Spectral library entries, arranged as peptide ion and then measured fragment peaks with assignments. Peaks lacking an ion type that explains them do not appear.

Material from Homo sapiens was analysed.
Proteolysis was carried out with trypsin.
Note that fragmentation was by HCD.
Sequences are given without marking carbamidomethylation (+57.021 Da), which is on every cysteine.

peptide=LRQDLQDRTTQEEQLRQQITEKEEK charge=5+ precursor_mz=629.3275
129.102;907 (y1-H2O+)
130.086;264 (y1-NH3+)
147.113;441 (y1+)
258.145;352 (y2-H2O+)
276.156;330 (y2+)
387.187;359 (y3-H2O+)
513.278;755 (b4+)
533.294;255 (y4+)
614.327;328 (b10++)
625.924;536 (precursor-NH3^5)
626.127;436 (precursor-NH3^5 M+1)
626.325;403 (precursor-NH3^5 M+2)
662.336;414 (y5+)
678.355;979 (b11++)
701.387;449 (y11++)
713.703;676 (b17+++)
742.875;636 (b12++)
756.388;1000 (b18+++)
763.385;897 (y6+)
765.417;323 (y12++)
794.081;335 (b19+++)
807.399;371 (b13++)
829.946;231 (y13++)
870.772;492 (b21+++)
Certainty: 99%